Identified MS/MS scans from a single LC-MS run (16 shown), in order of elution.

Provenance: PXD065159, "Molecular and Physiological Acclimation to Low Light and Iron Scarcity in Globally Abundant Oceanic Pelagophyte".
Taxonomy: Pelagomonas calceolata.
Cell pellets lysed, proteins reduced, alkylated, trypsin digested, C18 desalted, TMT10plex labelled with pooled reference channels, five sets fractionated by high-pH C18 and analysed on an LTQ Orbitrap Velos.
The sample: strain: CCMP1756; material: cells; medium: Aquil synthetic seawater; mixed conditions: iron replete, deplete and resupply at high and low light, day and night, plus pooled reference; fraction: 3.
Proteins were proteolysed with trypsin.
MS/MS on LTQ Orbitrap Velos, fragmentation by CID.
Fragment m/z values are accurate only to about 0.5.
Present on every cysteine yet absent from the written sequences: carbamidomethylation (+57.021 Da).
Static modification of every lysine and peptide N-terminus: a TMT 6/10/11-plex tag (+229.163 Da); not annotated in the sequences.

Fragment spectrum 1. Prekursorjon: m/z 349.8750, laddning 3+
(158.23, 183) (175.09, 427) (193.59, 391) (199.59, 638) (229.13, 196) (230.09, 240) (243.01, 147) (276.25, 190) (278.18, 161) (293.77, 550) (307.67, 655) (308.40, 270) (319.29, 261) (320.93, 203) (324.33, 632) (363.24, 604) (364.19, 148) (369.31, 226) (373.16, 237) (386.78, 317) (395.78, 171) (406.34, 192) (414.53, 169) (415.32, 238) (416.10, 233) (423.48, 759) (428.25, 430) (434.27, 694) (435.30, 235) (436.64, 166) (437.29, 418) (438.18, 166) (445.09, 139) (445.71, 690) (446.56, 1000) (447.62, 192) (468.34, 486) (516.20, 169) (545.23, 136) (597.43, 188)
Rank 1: RVEASTR
Conf.: high
Mods: only the fixed ones
Intensity explained: 31%
Protein match: Pyruvate kinase (PCAL00307_LOCUS4933, A0A7S4E471)
What each peak is: 175.09 y(1), 276.25 y(2), 363.24 y(3), 434.27 y(4), 193.59 b(1)++, 307.67 b(3)++, 386.78 b(5)++, 437.29 b(6)++, 597.43 b(3)-NH3, 364.19 y(3) 13C, 435.30 y(4) 13C

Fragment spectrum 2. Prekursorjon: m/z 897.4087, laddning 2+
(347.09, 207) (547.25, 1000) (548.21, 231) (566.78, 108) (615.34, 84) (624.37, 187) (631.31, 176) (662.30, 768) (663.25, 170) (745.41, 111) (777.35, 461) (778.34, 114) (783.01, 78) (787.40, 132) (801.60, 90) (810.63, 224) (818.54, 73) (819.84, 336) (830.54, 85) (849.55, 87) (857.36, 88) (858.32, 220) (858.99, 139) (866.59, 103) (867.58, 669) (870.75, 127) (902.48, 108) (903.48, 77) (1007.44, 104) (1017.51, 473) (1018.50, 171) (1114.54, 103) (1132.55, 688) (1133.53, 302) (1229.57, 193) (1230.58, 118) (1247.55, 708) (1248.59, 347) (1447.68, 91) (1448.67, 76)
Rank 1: GASGERDDDDAETAR
Conf.: high
Mods: only the fixed ones
Intensity explained: 77%
Protein match: UMP/CMP kinase (PECAL_5P09200, A0A8J2X5M5)
What each peak is: 347.09 y(3), 547.25 y(5), 662.30 y(6), 777.35 y(7), 1007.44 y(9), 631.31 b(5), 787.40 b(6), 902.48 b(7), 1017.51 b(8), 1132.55 b(9), 566.78 b(9)++, 1247.55 b(10), 624.37 b(10)++, 1447.68 b(12), 810.63 b(14)++, 745.41 y(14)-H2O++, 1114.54 b(9)-H2O, 1229.57 b(10)-H2O, 548.21 y(5) 13C, 663.25 y(6) 13C, 778.34 y(7) 13C, 903.48 b(7) 13C, 1018.50 b(8) 13C, 1133.53 b(9) 13C, 1230.58 b(10)-H2O 13C, 1248.59 b(10) 13C, 1448.67 b(12) 13C

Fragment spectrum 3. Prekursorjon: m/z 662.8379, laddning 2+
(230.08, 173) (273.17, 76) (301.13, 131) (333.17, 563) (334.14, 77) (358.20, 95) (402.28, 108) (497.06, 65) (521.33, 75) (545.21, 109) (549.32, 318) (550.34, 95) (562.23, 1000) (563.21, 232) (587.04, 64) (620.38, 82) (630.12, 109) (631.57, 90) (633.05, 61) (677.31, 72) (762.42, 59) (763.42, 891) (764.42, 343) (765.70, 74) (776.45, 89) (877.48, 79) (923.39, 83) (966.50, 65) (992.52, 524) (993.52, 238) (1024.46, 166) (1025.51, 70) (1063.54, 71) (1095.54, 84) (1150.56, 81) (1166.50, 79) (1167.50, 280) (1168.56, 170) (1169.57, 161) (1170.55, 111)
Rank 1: ATFVDNDASR
Conf.: high
Mods: only the fixed ones
Intensity explained: 75%
Protein match: Sec1 family domain-containing protein 1 (PECAL_4P27680, A0A8J2SXQ4)
What each peak is: 333.17 y(3), 562.23 y(5), 677.31 y(6), 776.45 y(7), 923.39 y(8), 1024.46 y(9), 301.13 b(1), 402.28 b(2), 549.32 b(3), 763.42 b(5), 877.48 b(6), 992.52 b(7), 1063.54 b(8), 1150.56 b(9), 545.21 y(5)-NH3, 273.17 a(1), 521.33 a(3), 620.38 a(4), 550.34 b(3) 13C, 563.21 y(5) 13C, 764.42 b(5) 13C, 993.52 b(7) 13C, 1025.51 y(9) 13C

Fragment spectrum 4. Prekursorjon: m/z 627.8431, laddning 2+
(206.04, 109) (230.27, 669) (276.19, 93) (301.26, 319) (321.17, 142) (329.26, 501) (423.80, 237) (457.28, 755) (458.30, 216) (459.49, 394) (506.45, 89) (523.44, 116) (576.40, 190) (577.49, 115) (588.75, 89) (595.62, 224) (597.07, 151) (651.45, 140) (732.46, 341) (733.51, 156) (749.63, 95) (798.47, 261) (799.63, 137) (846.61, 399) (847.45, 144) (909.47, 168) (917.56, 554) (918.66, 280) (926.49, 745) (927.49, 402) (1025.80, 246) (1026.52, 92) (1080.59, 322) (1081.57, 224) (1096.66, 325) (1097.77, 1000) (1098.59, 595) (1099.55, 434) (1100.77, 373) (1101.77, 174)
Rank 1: VQFQNAYR
Conf.: high
Mods: only the fixed ones
Intensity explained: 54%
Protein match: Ribosomal protein L2 C-terminal domain-containing protein (PECAL_5P27600, A0A8J2T131)
What each peak is: 523.44 y(4), 651.45 y(5), 798.47 y(6), 926.49 y(7), 329.26 b(1), 457.28 b(2), 732.46 b(4), 846.61 b(5), 917.56 b(6), 1080.59 b(7), 321.17 y(2)-NH3, 909.47 y(7)-NH3, 301.26 a(1), 576.40 a(3), 458.30 b(2) 13C, 733.51 b(4) 13C, 799.63 y(6) 13C, 847.45 b(5) 13C, 918.66 b(6) 13C, 927.49 y(7) 13C, 1081.57 b(7) 13C

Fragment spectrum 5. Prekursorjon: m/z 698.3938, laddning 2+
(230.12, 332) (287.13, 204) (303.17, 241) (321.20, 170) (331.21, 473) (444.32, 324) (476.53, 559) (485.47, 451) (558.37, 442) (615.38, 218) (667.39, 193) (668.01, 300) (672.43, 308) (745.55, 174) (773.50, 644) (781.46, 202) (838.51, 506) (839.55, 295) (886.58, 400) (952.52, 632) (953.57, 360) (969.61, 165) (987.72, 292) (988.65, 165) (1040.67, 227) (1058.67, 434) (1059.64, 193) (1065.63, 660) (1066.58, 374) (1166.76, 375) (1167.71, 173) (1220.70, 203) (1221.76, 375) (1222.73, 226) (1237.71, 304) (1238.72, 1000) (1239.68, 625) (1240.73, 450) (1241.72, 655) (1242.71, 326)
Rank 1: TLNGGTLTAYR
Conf.: high
Mods: only the fixed ones
Intensity explained: 58%
What each peak is: 781.46 y(7), 838.51 y(8), 952.52 y(9), 1065.63 y(10), 331.21 b(1), 444.32 b(2), 558.37 b(3), 615.38 b(4), 672.43 b(5), 773.50 b(6), 886.58 b(7), 987.72 b(8), 1058.67 b(9), 1221.76 b(10), 321.20 y(2)-NH3, 969.61 b(8)-H2O, 1040.67 b(9)-H2O, 745.55 a(6), 303.17 a(1) or y(5)-H2O++, 839.55 y(8) 13C, 953.57 y(9) 13C, 988.65 b(8) 13C, 1059.64 b(9) 13C, 1066.58 y(10) 13C, 1222.73 b(10) 13C

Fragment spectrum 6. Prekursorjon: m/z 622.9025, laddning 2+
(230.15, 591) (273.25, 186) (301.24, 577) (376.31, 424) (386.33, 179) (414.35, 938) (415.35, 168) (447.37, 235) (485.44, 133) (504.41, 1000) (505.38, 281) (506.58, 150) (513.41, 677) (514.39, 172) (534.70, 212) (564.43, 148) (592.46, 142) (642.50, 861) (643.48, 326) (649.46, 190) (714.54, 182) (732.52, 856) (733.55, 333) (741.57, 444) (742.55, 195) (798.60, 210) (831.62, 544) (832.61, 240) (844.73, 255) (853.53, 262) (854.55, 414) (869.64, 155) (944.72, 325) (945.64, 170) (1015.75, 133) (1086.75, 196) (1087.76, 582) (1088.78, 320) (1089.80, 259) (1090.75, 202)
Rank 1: ALVEVGAK
Conf.: high
Mods: only the fixed ones
Intensity explained: 71%
What each peak is: 376.31 y(1), 447.37 y(2), 504.41 y(3), 732.52 y(5), 831.62 y(6), 944.72 y(7), 301.24 b(1), 414.35 b(2), 513.41 b(3), 642.50 b(4), 741.57 b(5), 798.60 b(6), 869.64 b(7), 714.54 y(5)-H2O, 273.25 a(1), 386.33 a(2), 485.44 a(3), 415.35 b(2) 13C, 505.38 y(3) 13C, 514.39 b(3) 13C, 643.48 b(4) 13C, 733.55 y(5) 13C, 742.55 b(5) 13C, 832.61 y(6) 13C, 945.64 y(7) 13C

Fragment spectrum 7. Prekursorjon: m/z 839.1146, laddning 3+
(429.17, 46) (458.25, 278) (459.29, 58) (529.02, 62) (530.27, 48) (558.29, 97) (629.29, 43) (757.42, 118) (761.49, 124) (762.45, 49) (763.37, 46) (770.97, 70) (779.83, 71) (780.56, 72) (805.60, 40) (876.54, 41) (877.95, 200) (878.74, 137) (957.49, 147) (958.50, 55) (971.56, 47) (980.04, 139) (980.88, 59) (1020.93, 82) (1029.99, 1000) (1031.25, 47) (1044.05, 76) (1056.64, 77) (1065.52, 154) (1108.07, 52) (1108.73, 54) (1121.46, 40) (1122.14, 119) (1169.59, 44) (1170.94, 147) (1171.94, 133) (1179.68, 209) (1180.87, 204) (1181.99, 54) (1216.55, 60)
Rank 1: AQEAGAAEVLISNRDSTDALVR
Conf.: high
Mods: only the fixed ones
Intensity explained: 66%
Protein match: PA domain-containing protein (PCAL00307_LOCUS272, A0A7S3ZJ86)
What each peak is: 458.25 y(4), 761.49 y(7), 876.54 y(8), 1044.05 y(20)++, 1108.07 y(21)++, 429.17 b(2), 558.29 b(3), 629.29 b(4), 757.42 b(6), 957.49 b(8), 1056.64 b(9), 1169.59 b(10), 877.95 b(15)++, 1029.99 b(18)++, 1065.52 b(19)++, 1170.94 b(21)++, 1216.55 y(11)-NH3, 770.97 y(14)-H2O++, 1020.93 b(18)-H2O++ or b(18)-NH3++, 459.29 y(4) 13C, 762.45 y(7) 13C, 958.50 b(8) 13C

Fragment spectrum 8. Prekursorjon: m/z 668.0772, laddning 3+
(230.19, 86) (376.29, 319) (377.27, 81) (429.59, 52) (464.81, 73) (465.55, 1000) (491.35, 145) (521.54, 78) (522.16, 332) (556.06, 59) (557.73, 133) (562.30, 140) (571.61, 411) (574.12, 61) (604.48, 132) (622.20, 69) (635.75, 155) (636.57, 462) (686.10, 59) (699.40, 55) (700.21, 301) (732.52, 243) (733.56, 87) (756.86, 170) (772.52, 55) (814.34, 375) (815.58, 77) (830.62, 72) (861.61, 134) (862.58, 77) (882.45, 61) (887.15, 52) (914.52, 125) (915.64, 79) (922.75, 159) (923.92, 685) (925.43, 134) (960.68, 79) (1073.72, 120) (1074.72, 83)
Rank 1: LNKDLVEGAIDK
Conf.: high
Mods: only the fixed ones
Intensity explained: 61%
Protein match: Ribosomal protein (PCAL00307_LOCUS3326, A0A7S4E450)
What each peak is: 376.29 y(1), 491.35 y(2), 604.48 y(3), 732.52 y(5), 861.61 y(6), 960.68 y(7), 1073.72 y(8), 830.62 y(11)++, 465.55 b(4)++, 522.16 b(5)++, 571.61 b(6)++, 635.75 b(7)++, 700.21 b(9)++, 756.86 b(10)++, 814.34 b(11)++, 377.27 y(1) 13C, 733.56 y(5) 13C, 862.58 y(6) 13C, 1074.72 y(8) 13C

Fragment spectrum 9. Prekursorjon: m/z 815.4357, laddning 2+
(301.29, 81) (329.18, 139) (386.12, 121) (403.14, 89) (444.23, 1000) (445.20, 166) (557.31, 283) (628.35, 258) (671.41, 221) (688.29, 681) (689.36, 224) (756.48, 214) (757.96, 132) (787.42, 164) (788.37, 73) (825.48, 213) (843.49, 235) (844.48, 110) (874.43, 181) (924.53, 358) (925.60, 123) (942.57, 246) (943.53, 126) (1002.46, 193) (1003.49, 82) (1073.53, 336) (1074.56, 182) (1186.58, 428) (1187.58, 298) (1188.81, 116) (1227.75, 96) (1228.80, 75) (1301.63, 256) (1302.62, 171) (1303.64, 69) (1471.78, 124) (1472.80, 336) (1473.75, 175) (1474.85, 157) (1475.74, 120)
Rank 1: VDIAQSVPGMPMR
Conf.: high
Mods: only the fixed ones
Intensity explained: 83%
What each peak is: 403.14 y(3), 688.29 y(6), 787.42 y(7), 874.43 y(8), 1002.46 y(9), 1073.53 y(10), 1186.58 y(11), 1301.63 y(12), 329.18 b(1), 444.23 b(2), 557.31 b(3), 628.35 b(4), 756.48 b(5), 843.49 b(6), 942.57 b(7), 1227.75 b(10), 386.12 y(3)-NH3, 825.48 b(6)-H2O, 924.53 b(7)-H2O, 301.29 a(1), 445.20 b(2) 13C, 689.36 y(6) 13C, 788.37 y(7) 13C, 844.48 b(6) 13C, 925.60 b(7)-H2O 13C, 943.53 b(7) 13C, 1003.49 y(9) 13C, 1074.56 y(10) 13C, 1187.58 y(11) 13C, 1228.80 b(10) 13C, 1302.62 y(12) 13C

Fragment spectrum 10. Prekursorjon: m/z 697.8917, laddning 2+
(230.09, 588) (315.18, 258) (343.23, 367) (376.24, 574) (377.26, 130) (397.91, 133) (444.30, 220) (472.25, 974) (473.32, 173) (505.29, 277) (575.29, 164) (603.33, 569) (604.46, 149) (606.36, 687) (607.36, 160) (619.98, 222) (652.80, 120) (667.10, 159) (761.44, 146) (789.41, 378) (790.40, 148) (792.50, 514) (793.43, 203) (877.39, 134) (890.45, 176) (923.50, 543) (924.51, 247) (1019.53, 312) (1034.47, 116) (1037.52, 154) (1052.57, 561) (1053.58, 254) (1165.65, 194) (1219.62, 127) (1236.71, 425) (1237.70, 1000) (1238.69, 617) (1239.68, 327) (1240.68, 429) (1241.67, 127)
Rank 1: IEMWTEK
Conf.: high
Mods: only the fixed ones
Intensity explained: 64%
Protein match: DNA topoisomerase 1 (PECAL_1P09970, A0A8J2S6E0)
What each peak is: 376.24 y(1), 505.29 y(2), 606.36 y(3), 792.50 y(4), 923.50 y(5), 1052.57 y(6), 343.23 b(1), 472.25 b(2), 603.33 b(3), 789.41 b(4), 890.45 b(5), 1019.53 b(6), 1034.47 y(6)-H2O, 315.18 a(1), 444.30 a(2), 575.29 a(3), 761.44 a(4), 377.26 y(1) 13C, 473.32 b(2) 13C, 604.46 b(3) 13C, 607.36 y(3) 13C, 790.40 b(4) 13C, 793.43 y(4) 13C, 924.51 y(5) 13C, 1053.58 y(6) 13C

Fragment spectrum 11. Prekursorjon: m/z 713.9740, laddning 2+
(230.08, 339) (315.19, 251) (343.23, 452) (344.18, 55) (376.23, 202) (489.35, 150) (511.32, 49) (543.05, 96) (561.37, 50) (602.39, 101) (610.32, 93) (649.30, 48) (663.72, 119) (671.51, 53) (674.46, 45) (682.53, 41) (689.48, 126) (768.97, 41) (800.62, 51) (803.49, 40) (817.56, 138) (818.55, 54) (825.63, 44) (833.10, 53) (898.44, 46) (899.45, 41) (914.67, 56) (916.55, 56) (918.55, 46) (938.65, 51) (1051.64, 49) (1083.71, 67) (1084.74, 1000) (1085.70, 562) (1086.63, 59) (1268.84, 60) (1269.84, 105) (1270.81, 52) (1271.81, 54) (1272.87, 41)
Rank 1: IPAVQSLIK
Conf.: high
Mods: only the fixed ones
Intensity explained: 71%
Protein match: Heat shock protein 70 (PCAL00307_LOCUS15665, A0A7S4A1B9)
What each peak is: 376.23 y(1), 489.35 y(2), 602.39 y(3), 689.48 y(4), 817.56 y(5), 916.55 y(6), 1084.74 y(8), 543.05 y(8)++, 343.23 b(1), 511.32 b(3), 610.32 b(4), 825.63 b(6), 938.65 b(7), 1051.64 b(8), 671.51 y(4)-H2O, 800.62 y(5)-NH3, 315.19 a(1), 818.55 y(5) 13C, 1085.70 y(8) 13C

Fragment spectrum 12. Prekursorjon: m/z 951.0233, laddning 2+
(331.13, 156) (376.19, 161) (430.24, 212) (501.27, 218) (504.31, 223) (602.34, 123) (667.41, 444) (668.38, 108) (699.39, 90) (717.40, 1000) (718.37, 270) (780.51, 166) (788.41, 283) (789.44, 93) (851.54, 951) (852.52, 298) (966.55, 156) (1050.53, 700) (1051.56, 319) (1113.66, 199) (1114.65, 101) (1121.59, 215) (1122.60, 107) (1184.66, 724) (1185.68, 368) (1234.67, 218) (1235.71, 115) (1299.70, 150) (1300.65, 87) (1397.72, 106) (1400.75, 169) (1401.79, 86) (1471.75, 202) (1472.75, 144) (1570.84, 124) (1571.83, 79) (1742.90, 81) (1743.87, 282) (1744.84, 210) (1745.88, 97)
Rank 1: TVATDAFDALYQK
Conf.: high
Mods: only the fixed ones
Intensity explained: 93%
Protein match: Dihydrolipoamide acetyltransferase component of pyruvate dehydrogenase complex (PECAL_2P17970, A0A8J2SBT1)
What each peak is: 376.19 y(1), 504.31 y(2), 667.41 y(3), 780.51 y(4), 851.54 y(5), 966.55 y(6), 1113.66 y(7), 1184.66 y(8), 1299.70 y(9), 1400.75 y(10), 1471.75 y(11), 1570.84 y(12), 331.13 b(1), 430.24 b(2), 501.27 b(3), 602.34 b(4), 717.40 b(5), 788.41 b(6), 1050.53 b(8), 1121.59 b(9), 1234.67 b(10), 1397.72 b(11), 699.39 b(5)-H2O, 668.38 y(3) 13C, 718.37 b(5) 13C, 789.44 b(6) 13C, 852.52 y(5) 13C, 1051.56 b(8) 13C, 1114.65 y(7) 13C, 1122.60 b(9) 13C, 1185.68 y(8) 13C, 1235.71 b(10) 13C, 1300.65 y(9) 13C, 1401.79 y(10) 13C, 1472.75 y(11) 13C, 1571.83 y(12) 13C

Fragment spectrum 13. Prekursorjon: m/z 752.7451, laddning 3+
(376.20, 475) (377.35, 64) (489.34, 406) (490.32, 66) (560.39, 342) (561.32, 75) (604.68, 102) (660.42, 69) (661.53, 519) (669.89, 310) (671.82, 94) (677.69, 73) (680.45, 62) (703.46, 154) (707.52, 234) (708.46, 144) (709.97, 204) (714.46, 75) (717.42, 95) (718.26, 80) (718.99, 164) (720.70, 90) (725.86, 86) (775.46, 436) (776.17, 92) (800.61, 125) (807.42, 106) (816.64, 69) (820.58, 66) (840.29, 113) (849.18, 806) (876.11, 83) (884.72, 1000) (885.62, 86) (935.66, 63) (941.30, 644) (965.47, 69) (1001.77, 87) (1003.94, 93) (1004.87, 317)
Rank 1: TM(+15.99)ESLSAENIDLFALK
Conf.: high
Mods: oxidation on M2
Intensity explained: 73%
What each peak is: 376.20 y(1), 489.34 y(2), 560.39 y(3), 707.52 y(4), 820.58 y(5), 935.66 y(6), 725.86 y(11)++, 807.42 b(5), 965.47 b(7), 604.68 b(9)++, 661.53 b(10)++, 718.99 b(11)++, 775.46 b(12)++, 849.18 b(13)++, 884.72 b(14)++, 941.30 b(15)++, 816.64 y(13)-H2O++, 709.97 b(11)-H2O++, 377.35 y(1) 13C, 490.32 y(2) 13C, 561.32 y(3) 13C

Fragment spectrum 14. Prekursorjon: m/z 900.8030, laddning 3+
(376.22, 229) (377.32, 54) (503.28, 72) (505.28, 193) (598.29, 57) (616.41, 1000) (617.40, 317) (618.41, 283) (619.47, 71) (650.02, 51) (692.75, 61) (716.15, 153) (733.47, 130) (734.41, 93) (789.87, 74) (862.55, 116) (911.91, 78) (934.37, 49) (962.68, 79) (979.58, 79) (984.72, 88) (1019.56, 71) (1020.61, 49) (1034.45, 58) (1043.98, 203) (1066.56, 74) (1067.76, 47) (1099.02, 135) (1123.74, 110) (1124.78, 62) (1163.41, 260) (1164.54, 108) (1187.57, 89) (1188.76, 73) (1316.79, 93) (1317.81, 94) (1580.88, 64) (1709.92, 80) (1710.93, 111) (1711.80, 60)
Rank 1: ATTIPGCEGSLGGFGSVFDLEK
Conf.: fairly high
Mods: only the fixed ones
Intensity explained: 77%
Protein match: Trifunctional purine biosynthetic protein adenosine-3 (PECAL_6P00290, A0A8J2T178)
What each peak is: 376.22 y(1), 505.28 y(2), 618.41 y(3), 733.47 y(4), 979.58 y(6), 1066.56 y(7), 1123.74 y(8), 692.75 y(11)++, 503.28 b(3), 616.41 b(4), 1316.79 b(11), 716.15 b(13)++, 789.87 b(14)++, 984.72 b(18)++, 1099.02 b(20)++, 1163.41 b(21)++, 862.55 y(5)-H2O, 962.68 y(6)-NH3, 598.29 b(4)-H2O, 650.02 b(11)-H2O++, 377.32 y(1) 13C, 617.40 b(4) 13C, 619.47 y(3) 13C, 1067.76 y(7) 13C, 1124.78 y(8) 13C, 1317.81 b(11) 13C

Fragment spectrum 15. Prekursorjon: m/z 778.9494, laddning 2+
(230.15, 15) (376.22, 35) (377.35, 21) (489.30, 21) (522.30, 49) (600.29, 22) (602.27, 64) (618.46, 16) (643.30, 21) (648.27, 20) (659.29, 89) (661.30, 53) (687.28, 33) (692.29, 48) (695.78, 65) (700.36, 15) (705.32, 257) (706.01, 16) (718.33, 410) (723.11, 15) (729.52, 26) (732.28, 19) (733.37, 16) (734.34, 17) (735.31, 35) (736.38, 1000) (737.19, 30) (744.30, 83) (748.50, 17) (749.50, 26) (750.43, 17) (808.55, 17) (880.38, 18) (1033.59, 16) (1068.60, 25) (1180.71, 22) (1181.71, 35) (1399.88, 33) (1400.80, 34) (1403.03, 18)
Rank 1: FFGNLMELK
Conf.: fairly high
Mods: only the fixed ones
Intensity explained: 6%
Protein match: phosphoglucomutase (alpha-D-glucose-1,6-bisphosphate-dependent) (PECAL_1P33790, A0A8J2WYJ8)
What each peak is: 376.22 y(1), 618.46 y(3), 749.50 y(4), 1180.71 y(8), 808.55 b(5), 1068.60 b(7), 1181.71 b(8)

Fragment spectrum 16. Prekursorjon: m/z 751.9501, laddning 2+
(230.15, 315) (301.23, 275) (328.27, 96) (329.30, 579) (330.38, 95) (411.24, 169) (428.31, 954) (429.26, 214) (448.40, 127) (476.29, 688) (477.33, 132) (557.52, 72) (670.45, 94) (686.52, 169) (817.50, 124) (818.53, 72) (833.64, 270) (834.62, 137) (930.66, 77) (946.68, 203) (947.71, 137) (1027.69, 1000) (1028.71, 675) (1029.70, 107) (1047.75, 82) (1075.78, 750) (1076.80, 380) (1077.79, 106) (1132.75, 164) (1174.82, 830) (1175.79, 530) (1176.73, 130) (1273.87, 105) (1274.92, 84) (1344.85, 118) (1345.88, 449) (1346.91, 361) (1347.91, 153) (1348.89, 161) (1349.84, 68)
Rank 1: VFPLFLEGPVR
Conf.: high
Mods: only the fixed ones
Intensity explained: 79%
Protein match: Uncharacterized protein (PCAL00307_LOCUS15671, A0A7S4A0M7)
What each peak is: 428.31 y(4), 557.52 y(5), 670.45 y(6), 817.50 y(7), 930.66 y(8), 1027.69 y(9), 1174.82 y(10), 329.30 b(1), 476.29 b(2), 686.52 b(4), 833.64 b(5), 946.68 b(6), 1075.78 b(7), 1132.75 b(8), 411.24 y(4)-NH3, 301.23 a(1), 448.40 a(2), 1047.75 a(7), 429.26 y(4) 13C, 477.33 b(2) 13C, 818.53 y(7) 13C, 834.62 b(5) 13C, 947.71 b(6) 13C, 1028.71 y(9) 13C, 1076.80 b(7) 13C, 1175.79 y(10) 13C